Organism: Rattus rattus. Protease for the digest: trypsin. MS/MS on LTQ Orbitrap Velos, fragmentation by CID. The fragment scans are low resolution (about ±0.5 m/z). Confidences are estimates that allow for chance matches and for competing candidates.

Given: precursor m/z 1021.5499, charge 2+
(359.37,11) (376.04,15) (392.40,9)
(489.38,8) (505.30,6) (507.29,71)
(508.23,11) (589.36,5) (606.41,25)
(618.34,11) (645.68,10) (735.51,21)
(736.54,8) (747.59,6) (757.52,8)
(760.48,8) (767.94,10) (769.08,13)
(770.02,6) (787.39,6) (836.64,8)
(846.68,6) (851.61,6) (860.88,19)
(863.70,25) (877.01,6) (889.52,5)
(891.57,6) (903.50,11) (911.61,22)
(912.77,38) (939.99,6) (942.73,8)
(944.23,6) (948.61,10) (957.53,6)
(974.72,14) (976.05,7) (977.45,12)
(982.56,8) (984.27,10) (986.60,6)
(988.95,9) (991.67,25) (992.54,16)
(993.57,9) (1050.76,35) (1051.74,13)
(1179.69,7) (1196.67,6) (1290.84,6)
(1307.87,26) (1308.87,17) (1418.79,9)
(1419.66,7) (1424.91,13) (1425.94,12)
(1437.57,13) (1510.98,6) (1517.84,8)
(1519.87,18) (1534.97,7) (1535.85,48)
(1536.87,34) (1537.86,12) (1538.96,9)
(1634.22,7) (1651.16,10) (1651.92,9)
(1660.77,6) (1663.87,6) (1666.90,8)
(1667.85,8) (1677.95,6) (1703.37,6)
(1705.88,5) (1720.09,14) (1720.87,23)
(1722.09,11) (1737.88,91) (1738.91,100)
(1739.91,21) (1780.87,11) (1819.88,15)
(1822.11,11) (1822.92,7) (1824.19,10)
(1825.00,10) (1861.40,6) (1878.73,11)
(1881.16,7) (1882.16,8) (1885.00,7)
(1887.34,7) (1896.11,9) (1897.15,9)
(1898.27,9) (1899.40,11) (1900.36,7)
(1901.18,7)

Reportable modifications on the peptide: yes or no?
Yes, specifically an iTRAQ 8-plex tag on the N-terminus and an iTRAQ 8-plex tag on K7.

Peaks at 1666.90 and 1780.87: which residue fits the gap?
Measured gap 113.97 versus residue mass 114.04: a match to asparagine (N).

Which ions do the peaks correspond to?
{"376.04": "y3", "505.30": "y4", "618.34": "y5", "1050.76": "y6", "1179.69": "y7", "1307.87": "y8", "1535.85": "y10", "1651.16": "y11", "392.40": "b1", "507.29": "b2", "606.41": "b3", "735.51": "b4", "863.70": "b5", "1424.91": "b7", "1666.90": "b9", "1780.87": "b10", "1290.84": "y8-NH3", "1418.79": "y9-H2O", "1517.84": "y10-H2O", "489.38": "b2-H2O", "846.68": "b5-NH3", "1519.87": "b8-H2O", "508.23": "b2 isotope", "736.54": "b4 isotope", "1051.74": "y6 isotope", "1308.87": "y8 isotope", "1419.66": "y9-H2O isotope", "1425.94": "b7 isotope", "1536.87": "y10 isotope", "1667.85": "b9 isotope"}

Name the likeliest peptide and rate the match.
[iTRAQ8plex]-SDVEQEK[iTRAQ8plex]IENSR 0.99

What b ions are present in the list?
b1, b2, b3, b4, b5, b7, b9 and b10.

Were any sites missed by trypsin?
Cleavage was missed after K7, for a total of 1.